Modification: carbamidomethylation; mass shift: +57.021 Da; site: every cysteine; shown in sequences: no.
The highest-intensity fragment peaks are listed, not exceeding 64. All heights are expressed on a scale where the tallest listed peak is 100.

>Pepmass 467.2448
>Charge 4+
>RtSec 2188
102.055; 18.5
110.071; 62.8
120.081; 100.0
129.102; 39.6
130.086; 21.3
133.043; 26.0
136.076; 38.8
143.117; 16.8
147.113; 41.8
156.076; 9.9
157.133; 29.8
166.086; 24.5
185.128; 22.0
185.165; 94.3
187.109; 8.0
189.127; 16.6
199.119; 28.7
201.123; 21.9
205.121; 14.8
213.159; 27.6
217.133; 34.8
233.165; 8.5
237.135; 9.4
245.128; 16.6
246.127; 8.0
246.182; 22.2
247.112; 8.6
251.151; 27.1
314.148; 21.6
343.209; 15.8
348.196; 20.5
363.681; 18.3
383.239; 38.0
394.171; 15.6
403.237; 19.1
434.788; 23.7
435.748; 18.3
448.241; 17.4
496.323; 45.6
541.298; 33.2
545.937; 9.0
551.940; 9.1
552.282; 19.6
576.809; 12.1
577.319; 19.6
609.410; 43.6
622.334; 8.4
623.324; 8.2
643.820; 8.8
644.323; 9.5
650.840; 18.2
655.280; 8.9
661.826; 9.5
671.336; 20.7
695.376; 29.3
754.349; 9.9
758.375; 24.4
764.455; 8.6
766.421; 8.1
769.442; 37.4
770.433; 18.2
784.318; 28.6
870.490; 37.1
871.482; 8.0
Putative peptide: LVDTHGPFETCLLHVK
Confidence: confident
Molecular formula: C84H132N22O24S
Mass error: -0.2 ppm
Bond coverage: 10 of 15
Measured neutral mass: 1864.950 Da
Fragment ions:
- 102.06: immonium E
- 110.07: immonium H
- 120.08: immonium F
- 129.10: y1-H2O
- 130.09: y1-NH3
- 133.04: immonium C(cam)
- 147.11: y1
- 185.17: a2
- 213.16: b2
- 217.13: int. PF-CO
- 237.14: int. HV
- 245.13: int. PF
- 246.18: y2
- 251.15: int. LH
- 383.24: y3
- 435.75: y7++
- 496.32: y4
- 551.94: y14+++
- 609.41: y5
- 622.33: y10++
- 623.32: b6
- 650.84: y11++
- 769.44: y6
- 770.43: y6 isotope
- 870.49: y7
- 871.48: y7 isotope

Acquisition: Synthetic tryptic peptide pools, 1 h LC gradient, Orbitrap Fusion Lumos, DDA with HCD, ion trap CID, ETD fragmentation methods. Experimental condition: run type: standard; material: synthetic tryptic peptide pool. Fragmentation type: HCD. No biological sample was used; the peptides were synthesised.